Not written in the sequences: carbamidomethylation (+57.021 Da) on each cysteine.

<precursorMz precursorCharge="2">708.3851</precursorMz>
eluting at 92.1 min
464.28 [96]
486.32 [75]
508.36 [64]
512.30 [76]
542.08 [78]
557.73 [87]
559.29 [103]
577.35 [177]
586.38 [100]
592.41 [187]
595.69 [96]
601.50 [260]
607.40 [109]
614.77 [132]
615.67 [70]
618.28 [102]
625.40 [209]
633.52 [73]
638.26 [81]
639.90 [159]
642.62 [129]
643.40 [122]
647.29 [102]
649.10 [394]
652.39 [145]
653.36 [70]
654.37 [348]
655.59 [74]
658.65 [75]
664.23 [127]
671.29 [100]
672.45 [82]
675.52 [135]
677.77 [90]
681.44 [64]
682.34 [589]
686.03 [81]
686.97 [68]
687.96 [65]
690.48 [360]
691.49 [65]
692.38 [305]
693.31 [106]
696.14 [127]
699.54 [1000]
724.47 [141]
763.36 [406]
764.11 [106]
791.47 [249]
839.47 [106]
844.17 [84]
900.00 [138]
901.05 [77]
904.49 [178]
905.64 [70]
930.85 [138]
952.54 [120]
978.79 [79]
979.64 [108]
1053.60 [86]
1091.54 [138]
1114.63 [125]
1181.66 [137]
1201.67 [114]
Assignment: VDSPIIVDITKDT
Estimated probability: 99%
Formula: C62H106N14O23; Calculated mass: 1414.7555 Da; Bonds covered: 10 of 12; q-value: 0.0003; Protein: Lysosomal acid glucosylceramidase (GBA1, P04062); Protein positions: 437-449; Neutral mass: 1414.756 Da; Specificity: one end was not made by the enzyme
Fragment assignments: y4+ at 464.28, b5+ at 512.30, y5-H2O+ at 559.29, y5+ at 577.35, y11++ at 601.50, b6-H2O+ at 607.40, b6+ at 625.40, b12++ at 649.10, y6+ at 692.38, y6+ isotope at 693.31, prec-H2O++ at 699.54, b7+ at 724.47, y7+ at 791.47, b8+ at 839.47, y8+ at 904.49, y8+ isotope at 905.64, b9+ at 952.54, b10+ at 1053.60, y10+ at 1114.63, b11+ at 1181.66, y11+ at 1201.67

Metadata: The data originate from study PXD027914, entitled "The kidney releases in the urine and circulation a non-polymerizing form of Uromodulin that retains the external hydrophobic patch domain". organism=Homo sapiens. Conditions of this sample: method: Orbitrap Fusion Lumos, chymotrypsin digest, CID. Proteins were proteolysed with chymotrypsin. How were the ions fragmented? By CID. MS2 resolution: low (0.5 m/z tolerance).